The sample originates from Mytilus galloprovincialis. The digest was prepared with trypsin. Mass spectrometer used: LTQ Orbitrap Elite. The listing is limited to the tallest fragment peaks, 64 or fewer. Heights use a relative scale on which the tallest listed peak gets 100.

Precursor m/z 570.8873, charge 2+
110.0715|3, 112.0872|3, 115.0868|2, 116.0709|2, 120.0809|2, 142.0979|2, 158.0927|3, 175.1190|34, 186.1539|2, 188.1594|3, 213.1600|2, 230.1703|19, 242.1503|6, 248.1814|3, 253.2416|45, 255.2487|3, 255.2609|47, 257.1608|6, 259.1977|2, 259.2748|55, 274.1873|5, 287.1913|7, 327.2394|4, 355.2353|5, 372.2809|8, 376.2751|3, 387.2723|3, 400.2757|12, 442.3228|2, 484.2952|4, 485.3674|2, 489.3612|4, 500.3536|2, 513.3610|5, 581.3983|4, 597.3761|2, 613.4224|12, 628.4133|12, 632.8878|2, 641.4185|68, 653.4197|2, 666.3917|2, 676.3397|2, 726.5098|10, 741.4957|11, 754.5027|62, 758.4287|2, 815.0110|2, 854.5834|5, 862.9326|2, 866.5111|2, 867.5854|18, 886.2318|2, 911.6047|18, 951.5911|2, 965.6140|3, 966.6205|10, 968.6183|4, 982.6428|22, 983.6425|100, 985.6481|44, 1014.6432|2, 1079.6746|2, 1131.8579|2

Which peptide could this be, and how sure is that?
(+229.16)-GLIGALIVR
Confidence: almost certain

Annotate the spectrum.
  175.1190 y(1)
  274.1873 y(2)
  387.2723 y(3)
  500.3536 y(4)
  628.4133 y(6)
  741.4957 y(7)
  854.5834 y(8)
  287.1913 b(1)
  400.2757 b(2)
  513.3610 b(3)
  641.4185 b(5)
  754.5027 b(6)
  867.5854 b(7)
  158.0927 y(1)-NH3
  257.1608 y(2)-NH3
  259.1977 a(1)
  372.2809 a(2)
  485.3674 a(3)
  613.4224 a(5)
  726.5098 a(6)
  242.1503 internal IGA
  355.2353 internal LIGA
  112.0872 Imm-R-NH3
  230.1703 intact tag

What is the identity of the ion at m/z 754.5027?
For m/z 754.5027, the assignment is b(6): the first 6 residues (GLIGAL), charge 1+.

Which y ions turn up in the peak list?
y1, y2, y3, y4, y6, y7 and y8.

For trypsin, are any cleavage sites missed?
It has none.